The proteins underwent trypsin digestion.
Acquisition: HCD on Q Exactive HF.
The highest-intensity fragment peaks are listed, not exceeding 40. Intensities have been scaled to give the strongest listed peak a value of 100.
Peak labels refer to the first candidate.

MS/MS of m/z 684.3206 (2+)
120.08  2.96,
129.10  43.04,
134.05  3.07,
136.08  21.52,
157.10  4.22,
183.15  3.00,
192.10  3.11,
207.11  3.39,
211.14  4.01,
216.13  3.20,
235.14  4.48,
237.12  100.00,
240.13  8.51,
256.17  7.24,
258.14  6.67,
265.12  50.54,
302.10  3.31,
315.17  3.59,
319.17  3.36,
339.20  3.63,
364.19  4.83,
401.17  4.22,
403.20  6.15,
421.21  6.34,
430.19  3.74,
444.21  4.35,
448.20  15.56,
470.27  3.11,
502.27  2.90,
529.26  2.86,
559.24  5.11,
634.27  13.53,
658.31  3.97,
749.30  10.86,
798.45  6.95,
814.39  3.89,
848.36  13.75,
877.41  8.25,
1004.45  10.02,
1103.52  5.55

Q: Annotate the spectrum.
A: 129.10 int VG-CO | 134.05 y1 | 136.08 imm. Y | 157.10 int VG | 237.12 a2 | 240.13 int EK-H2O | 256.17 int VGV | 258.14 int EK | 265.12 b2 | 302.10 y3-H2O | 315.17 int GEK | 364.19 b3 | 401.17 int VDGE | 403.20 b4-H2O | 421.21 b4 | 430.19 y4-H2O | 444.21 int GEKE | 448.20 y4 | 502.27 b5-H2O | 559.24 y5-H2O | 634.27 y6 | 749.30 y7 | 848.36 y8 | 1004.45 y10 | 1103.52 y11

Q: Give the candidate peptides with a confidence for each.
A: TYVGVVDGEKEGD
ID confidence: 99%
Close rivals: n/a

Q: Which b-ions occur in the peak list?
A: b2, b3 and b4.

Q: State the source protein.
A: Villin-1 (Vil1, Q62468), residues 206 to 218.

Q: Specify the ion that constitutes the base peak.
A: mz=237.12; ion=a2; description=the first 2 residues (TY), charge 1+, minus CO